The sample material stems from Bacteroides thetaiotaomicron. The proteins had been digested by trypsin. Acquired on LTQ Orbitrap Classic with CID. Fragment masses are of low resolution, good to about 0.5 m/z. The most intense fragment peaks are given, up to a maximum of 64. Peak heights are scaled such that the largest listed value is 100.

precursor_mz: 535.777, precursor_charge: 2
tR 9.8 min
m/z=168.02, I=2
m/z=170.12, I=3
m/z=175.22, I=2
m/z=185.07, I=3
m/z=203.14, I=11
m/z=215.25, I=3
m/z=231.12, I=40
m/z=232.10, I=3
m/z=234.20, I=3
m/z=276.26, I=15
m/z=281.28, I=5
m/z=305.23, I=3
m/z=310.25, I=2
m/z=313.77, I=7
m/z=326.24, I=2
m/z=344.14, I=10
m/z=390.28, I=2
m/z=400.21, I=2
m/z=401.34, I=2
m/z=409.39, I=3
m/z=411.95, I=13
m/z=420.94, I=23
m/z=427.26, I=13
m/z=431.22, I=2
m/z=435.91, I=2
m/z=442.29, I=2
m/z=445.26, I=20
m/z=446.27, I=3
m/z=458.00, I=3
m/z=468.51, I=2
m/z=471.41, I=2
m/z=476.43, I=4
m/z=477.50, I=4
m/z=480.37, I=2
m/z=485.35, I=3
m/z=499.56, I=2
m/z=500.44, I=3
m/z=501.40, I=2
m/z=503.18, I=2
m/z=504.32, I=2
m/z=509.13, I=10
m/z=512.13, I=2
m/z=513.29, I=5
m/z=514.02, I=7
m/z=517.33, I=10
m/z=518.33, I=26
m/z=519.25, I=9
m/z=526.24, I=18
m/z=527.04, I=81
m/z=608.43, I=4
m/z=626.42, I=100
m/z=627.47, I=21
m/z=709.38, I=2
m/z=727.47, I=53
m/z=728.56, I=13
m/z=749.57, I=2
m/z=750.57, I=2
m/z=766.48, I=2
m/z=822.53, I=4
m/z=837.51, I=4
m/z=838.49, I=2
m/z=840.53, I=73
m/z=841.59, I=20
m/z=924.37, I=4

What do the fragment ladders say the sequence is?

Precursor m/z 535.777, charge 2+, neutral mass 1069.539 Da.

y ladder as read from the C-terminus, with water plus a proton (19.018) as the base:
y2 234.20: +215.18 = perhaps K/Q + S, or N + T (order unknown)
y3 305.23: +71.03 = A
y4 442.29: +137.06 = H
y6 626.42: +184.13 = perhaps A + L/I, or P + S (order unknown)
y7 727.47: +101.05 = T
y8 840.53: +113.06 = L/I
Gap from the last y ion to MH+: 230.02 = perhaps D + D, or E + T, or M + V (order unknown)

In the b series, reading runs from the N-terminus and begins at a proton (1.007):
b2 231.12: +230.11 = perhaps D + D, or E + T, or M + V (order unknown)
b3 344.14: +113.02 = L/I
b4 445.26: +101.12 = T
b ion 837.51: +392.25 = a gap, not read here
b ion 924.37: +86.86 = S
The gap from the last b ion to the whole peptide (MH+, less water) is 128.17, which corresponds to K/Q

That gives (230.11 Da)LT(184.13 Da)HAS(K/Q); these steps do not settle the rest. Read L as L or I.

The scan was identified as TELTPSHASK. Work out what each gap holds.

Gap 230.11 -> TE (230.090)
Gap 184.13 -> PS (184.085)
Its calculated mass is 1069.540 Da, and the precursor gives 1069.539.

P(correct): 99%
What each peak is: 234.20 y2; 305.23 y3; 442.29 y4; 626.42 y6; 313.77 y6^2; 727.47 y7; 840.53 y8; 420.94 y8^2; 485.35 y9^2; 231.12 b2; 344.14 b3; 445.26 b4; 837.51 b8; 924.37 b9; 608.43 y6-H2O; 709.38 y7-H2O; 822.53 y8-H2O; 411.95 y8-H2O^2; 326.24 b3-H2O; 427.26 b4-H2O; 203.14 a2; 527.04 parent-H2O^2; 446.27 b4 13C; 627.47 y6 13C; 728.56 y7 13C; 838.49 b8 13C; 841.59 y8 13C